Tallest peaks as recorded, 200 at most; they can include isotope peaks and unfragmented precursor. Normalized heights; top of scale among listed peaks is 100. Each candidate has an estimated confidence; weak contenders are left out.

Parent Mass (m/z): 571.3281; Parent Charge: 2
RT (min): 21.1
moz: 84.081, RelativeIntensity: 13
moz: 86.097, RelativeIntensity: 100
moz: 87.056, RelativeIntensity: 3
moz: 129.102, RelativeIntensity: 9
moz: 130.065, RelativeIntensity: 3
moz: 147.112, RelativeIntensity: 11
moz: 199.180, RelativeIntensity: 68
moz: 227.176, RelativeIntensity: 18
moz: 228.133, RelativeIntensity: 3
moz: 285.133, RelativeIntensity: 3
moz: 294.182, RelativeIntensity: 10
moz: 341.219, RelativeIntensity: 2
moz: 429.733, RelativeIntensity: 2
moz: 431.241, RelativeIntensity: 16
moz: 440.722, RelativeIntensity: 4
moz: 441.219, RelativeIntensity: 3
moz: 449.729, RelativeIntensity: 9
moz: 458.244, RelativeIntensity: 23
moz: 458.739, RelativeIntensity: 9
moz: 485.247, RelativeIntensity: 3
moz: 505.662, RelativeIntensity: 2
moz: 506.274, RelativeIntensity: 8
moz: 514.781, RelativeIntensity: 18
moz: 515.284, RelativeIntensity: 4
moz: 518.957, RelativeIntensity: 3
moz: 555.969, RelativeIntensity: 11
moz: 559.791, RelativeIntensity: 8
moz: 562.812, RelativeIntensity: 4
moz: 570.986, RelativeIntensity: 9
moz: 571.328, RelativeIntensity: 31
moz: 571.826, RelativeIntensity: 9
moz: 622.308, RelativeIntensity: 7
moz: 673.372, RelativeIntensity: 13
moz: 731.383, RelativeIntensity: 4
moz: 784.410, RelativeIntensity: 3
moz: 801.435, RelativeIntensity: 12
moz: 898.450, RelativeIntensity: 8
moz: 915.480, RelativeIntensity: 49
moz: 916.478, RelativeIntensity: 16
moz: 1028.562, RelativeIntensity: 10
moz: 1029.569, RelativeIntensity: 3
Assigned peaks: [(147.112, "y1 +K"), (294.182, "y2 +F"), (431.241, "y3 +H"), (673.372, "y4 +K(+114.04)"), (801.435, "y5 +Q"), (915.480, "y6 +N"), (458.244, "y6^2"), (1028.562, "y7 +I"), (514.781, "y7^2"), (227.176, "b2 +II"), (341.219, "b3 +N"), (129.102, "y1-H2O"), (784.410, "y5-NH3"), (898.450, "y6-NH3"), (449.729, "y6-NH3^2"), (506.274, "y7-NH3^2"), (199.180, "a2"), (562.812, "precursor-NH3^2"), (571.328, "precursor^2"), (228.133, "internal-IN"), (285.133, "internal-HF"), (485.247, "internal-NQK(+114.04)"), (622.308, "internal-NQK(+114.04)H"), (84.081, "immonium K-NH3"), (86.097, "immonium L/I"), (87.056, "immonium N"), (515.284, "y7^2 13C"), (571.826, "precursor^2 13C"), (916.478, "y6 13C"), (1029.569, "y7 13C")]
Proposed peptides:
* IINQK(+114.04)HFK [99%]
Modified residues: a diglycine remnant of ubiquitin on K5; Error: +1.1 ppm; Explained intensity: 89%; Bonds covered: 7 of 7; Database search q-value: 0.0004; Observed mass: 1140.642 Da

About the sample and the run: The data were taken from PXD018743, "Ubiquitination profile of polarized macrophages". The sample was prepared from Mus musculus. Experimental condition: material: macrophages; treatment: vehicle (PBS); extract: K-ε-GG ubiquitin remnant peptide enrichment. Digestion: trypsin. Instrument: Q Exactive (fragmentation by HCD).